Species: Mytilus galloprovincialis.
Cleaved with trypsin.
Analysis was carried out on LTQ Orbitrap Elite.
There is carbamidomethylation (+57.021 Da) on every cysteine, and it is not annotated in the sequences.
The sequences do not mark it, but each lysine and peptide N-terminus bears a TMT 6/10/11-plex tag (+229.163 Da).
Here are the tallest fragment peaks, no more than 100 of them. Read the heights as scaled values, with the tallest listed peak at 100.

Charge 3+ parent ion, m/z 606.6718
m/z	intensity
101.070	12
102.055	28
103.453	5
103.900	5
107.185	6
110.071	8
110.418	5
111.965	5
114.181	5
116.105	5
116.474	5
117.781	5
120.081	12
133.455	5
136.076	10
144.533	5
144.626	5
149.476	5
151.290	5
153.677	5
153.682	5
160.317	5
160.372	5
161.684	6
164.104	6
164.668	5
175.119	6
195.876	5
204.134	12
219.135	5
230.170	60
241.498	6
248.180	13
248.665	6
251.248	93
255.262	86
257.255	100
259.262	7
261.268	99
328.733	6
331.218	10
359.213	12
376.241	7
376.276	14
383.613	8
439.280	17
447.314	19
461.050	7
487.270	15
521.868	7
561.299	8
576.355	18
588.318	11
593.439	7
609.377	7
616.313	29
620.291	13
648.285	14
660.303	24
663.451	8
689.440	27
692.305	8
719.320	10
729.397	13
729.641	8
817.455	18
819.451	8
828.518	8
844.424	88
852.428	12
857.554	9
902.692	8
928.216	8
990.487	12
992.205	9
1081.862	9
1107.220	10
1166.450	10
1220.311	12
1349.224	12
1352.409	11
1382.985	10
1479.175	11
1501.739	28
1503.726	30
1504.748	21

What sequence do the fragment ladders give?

For precursor m/z 606.6718 and charge 3+: neutral mass 1816.994 Da.

y series, read from the C-terminus, starting from water plus a proton (19.018):
y1 376.276: +357.258 = K(+229.16)
y2 447.314: +71.038 = A
y3 576.355: +129.041 = E
y4 689.440: +113.085 = L/I
From the final y ion to the full peptide (MH+): 1128.56 = a gap (residues unknown)

b series, N-terminal residue first, counted from a proton (1.007):
b1 359.213: +358.206 = E with the terminal +229.16
b2 487.270: +128.057 = Q
b3 616.313: +129.043 = E
b4 729.397: +113.084 = L/I
b5 844.424: +115.027 = D

From b 844.424, y 689.440 and the neutral mass: 285.14 = a gap, perhaps E + R, or V + W

From these steps alone: EQELD[gap 285.14]LEAK. Read L as L or I.

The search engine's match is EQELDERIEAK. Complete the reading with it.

The gap of 285.14 is ER, calculated 285.144.
Peptide mass: 1816.994 Da (calculated).

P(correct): 0.99
Fragment assignments: [(844.424, "b5"), (230.170, "tag ion"), (616.313, "b3"), (102.055, "immonium E"), (689.440, "y4"), (447.314, "y2"), (576.355, "y3"), (487.270, "b2"), (376.276, "y1"), (729.397, "b4"), (359.213, "b1"), (101.070, "immonium Q"), (588.318, "a3"), (331.218, "a1"), (828.518, "y5-NH3")]